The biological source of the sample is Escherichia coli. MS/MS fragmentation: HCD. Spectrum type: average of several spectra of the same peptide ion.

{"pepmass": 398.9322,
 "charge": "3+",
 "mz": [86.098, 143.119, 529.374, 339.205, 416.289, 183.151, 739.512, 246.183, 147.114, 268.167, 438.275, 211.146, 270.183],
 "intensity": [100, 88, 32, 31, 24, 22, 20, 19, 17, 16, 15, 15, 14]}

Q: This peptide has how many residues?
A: Length: 12 residues.

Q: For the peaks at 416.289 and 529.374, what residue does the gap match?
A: The step is 113.085; leucine or isoleucine (L/I) has residue mass 113.084 and matches it.

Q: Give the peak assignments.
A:
  147.114 y1
  246.183 y2
  416.289 y4
  529.374 y5
  739.512 y7
  270.183 b3
  339.205 b4-H2O
  438.275 b5-H2O
  143.119 a2
  183.151 internal PI-CO
  211.146 internal PI
  86.098 Imm-L/I

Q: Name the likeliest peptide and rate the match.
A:
1) AVVSVPIIGIVK | 99%